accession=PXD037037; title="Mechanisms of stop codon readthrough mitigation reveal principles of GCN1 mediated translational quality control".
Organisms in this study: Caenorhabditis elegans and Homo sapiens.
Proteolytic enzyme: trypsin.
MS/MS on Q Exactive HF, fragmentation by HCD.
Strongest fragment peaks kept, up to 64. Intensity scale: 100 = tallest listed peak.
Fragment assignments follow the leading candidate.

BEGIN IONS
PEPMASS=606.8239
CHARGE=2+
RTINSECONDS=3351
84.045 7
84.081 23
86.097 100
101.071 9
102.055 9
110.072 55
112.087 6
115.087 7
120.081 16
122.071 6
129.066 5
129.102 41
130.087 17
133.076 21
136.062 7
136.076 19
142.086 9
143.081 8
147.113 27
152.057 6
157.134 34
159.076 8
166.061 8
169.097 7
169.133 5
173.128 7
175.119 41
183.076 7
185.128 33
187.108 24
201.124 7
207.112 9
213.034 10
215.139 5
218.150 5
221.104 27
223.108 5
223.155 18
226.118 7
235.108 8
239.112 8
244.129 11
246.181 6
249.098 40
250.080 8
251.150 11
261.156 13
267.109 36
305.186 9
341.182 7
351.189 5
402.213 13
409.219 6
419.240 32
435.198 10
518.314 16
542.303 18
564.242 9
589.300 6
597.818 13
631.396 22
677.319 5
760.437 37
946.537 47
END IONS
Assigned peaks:
175.119: y1 +R
419.240: y3 +PF
518.314: y4 +V
631.396: y5 +I
760.437: y6 +E
946.537: y7 +K[+58.0055]
542.303: y8^2 +H
267.109: b2 +EH
402.213: y3-17
249.098: b2-18
435.198: b3-18
564.242: b4-18
102.055: a1
239.112: a2
597.818: precursor-18^2
84.045: imm E-18
86.097: imm L/I
110.072: imm H
112.087: imm R-17
120.081: imm F
Candidate: EHK[+58.0055]EIVPFR (moderate)
Observed mass: 1211.633 Da